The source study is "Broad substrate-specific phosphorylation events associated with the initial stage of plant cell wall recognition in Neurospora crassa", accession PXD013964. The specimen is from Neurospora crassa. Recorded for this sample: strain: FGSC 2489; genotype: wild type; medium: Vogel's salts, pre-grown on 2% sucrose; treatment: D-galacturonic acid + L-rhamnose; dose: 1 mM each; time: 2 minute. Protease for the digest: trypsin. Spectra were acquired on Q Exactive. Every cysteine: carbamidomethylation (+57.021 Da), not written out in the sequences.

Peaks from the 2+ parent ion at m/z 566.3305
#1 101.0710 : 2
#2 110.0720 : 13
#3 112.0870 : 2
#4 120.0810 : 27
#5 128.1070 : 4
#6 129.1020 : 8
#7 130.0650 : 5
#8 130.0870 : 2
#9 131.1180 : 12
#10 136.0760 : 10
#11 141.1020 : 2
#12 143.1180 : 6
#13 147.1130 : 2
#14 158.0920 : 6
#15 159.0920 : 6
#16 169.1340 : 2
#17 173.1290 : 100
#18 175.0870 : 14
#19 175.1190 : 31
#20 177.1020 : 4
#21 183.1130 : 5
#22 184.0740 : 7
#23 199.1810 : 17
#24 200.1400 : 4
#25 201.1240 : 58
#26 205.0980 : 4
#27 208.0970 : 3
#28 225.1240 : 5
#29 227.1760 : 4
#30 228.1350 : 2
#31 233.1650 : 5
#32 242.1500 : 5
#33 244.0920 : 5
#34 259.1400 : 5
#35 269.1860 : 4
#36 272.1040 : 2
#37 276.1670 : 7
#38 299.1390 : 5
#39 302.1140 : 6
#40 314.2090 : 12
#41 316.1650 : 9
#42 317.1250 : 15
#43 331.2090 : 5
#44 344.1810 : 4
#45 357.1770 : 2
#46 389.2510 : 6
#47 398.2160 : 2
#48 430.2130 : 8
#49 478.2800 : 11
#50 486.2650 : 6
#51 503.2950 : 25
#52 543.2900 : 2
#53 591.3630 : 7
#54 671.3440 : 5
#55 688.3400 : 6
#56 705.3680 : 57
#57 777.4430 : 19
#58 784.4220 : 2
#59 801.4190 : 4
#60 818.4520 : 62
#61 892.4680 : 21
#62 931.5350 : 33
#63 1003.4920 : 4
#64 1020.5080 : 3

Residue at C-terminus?
Arginine (R).

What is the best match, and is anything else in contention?
  SLIIW(+15.99)NLTR	90%

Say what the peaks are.
y1+ = 175.1190, y2+ = 276.1670, y3+ = 389.2510, y4+ = 503.2950, y5+ = 705.3680, y6+ = 818.4520, y7+ = 931.5350, b2+ = 201.1240, b3+ = 314.2090, y1-NH3+ = 158.0920, y2-NH3+ = 259.1400, y4-NH3+ = 486.2650, y5-NH3+ = 688.3400, y5-H2O++ = 344.1810, y6-NH3+ = 801.4190, b2-H2O+ = 183.1130, a2+ = 173.1290, internal LI-CO = 199.1810, internal NL-CO = 200.1400, internal LI = 227.1760, internal NL = 228.1350, internal IW(+15.99) = 316.1650, internal W(+15.99)N = 317.1250, internal IIW(+15.99)N = 543.2900, immonium R-NH3 = 112.0870, immonium W = 159.0920

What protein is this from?
Small ribosomal subunit protein RACK1 (cpc-2, Q01369), residues 39 to 47.

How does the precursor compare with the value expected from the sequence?
The calculated m/z equals 566.3297; accordingly, the error equals +1.5 ppm.